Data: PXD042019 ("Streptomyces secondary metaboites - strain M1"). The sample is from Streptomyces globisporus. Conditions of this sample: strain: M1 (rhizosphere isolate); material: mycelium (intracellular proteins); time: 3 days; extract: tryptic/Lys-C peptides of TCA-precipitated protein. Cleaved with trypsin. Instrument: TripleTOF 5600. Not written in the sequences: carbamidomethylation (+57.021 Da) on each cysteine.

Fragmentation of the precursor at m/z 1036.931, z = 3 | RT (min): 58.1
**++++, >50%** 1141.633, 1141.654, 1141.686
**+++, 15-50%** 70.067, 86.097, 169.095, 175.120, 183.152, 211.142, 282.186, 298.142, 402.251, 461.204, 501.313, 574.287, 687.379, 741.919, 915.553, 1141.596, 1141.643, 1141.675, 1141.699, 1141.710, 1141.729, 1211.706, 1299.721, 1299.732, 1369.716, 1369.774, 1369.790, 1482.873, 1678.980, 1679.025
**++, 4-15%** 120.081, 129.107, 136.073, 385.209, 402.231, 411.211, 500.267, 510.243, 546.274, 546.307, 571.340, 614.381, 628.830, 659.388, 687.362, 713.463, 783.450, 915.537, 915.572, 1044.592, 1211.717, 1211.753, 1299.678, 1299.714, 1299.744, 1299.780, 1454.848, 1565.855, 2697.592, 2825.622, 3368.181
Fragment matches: y1 +R (175.120) | y4 +GGL (402.251) | y5 +V (501.313) | y7 +VL (713.463) | y9 +TT (915.553) | y10 +E (1044.592) | y11 +P (1141.654) | y11²⁺ (571.340) | y13 +SA (1299.732) | y23²⁺ (1211.706) | b2 +LP (211.142) | b3 +A (282.186) | b5 +EY (574.287) | b6 +L (687.379) | b12 (1369.774) | b13²⁺ +L (741.919) | b15-H2O (1678.980) | a2 (183.152) | internal PAE (298.142) | internal PAEY (461.204) | immonium P (70.067) | immonium L/I (86.097) | immonium Y (136.073)
Call: LPAEYLLLDRANLLTLSAPETTVLVGGLR (prob. 0.99)
Backbone bonds with an ion: 14 of 28
From protein: Catalase-peroxidase (katG, A0ABM9H6E3)
Position in protein: 615-643